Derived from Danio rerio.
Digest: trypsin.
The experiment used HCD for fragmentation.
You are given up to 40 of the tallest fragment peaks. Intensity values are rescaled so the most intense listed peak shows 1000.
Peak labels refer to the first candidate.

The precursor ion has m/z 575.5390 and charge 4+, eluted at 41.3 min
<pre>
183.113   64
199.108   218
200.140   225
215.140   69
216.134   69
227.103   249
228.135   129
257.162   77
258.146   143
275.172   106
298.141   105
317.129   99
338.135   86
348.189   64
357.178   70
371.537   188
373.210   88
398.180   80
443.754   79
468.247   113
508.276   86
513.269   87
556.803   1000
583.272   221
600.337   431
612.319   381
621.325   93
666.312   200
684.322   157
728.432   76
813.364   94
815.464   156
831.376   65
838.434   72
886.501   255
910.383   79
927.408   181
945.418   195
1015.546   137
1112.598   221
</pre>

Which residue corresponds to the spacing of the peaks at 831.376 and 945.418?
That is a gap of 114.042, so it matches asparagine (N) (residue mass 114.043).

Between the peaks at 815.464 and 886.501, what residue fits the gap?
A difference of 71.037 is observed; it matches alanine (A), residue mass 71.037.

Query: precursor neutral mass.
2298.127 Da = 4 × (m/z − 1.00728).

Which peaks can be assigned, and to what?
y2 275.172; y5 600.337; y6 728.432; y7 815.464; y8 886.501; y8²⁺ 443.754; y9 1015.546; y9²⁺ 508.276; y10 1112.598; y10²⁺ 556.803; y10³⁺ 371.537; y11²⁺ 621.325; b7 831.376; b8 945.418; y2-H2O 257.162; y2-NH3 258.146; y11-H2O²⁺ 612.319; b4-H2O 468.247; b5-H2O 583.272; b6-H2O 684.322; b7-H2O 813.364; b8-H2O 927.408; EP-CO internal 199.108; NI-CO internal 200.140; SK internal 216.134; EP internal 227.103; NI internal 228.135; PEA internal 298.141; ENI internal 357.178; PEASK internal 513.269

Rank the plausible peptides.
EDKLDTENIEPEASKPVEQK (confidence 99%)

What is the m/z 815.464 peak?
Peak at m/z 815.464, assigned y7: the last 7 residues (SKPVEQK), charge 1+.

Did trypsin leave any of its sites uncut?
Missed cleavages: 1; C-terminal to K3.

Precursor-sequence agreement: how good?
By calculation the m/z is 575.5380, which means an error of +1.8 ppm.

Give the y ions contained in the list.
y2, y5, y6, y7, y8, y9, y10 and y11.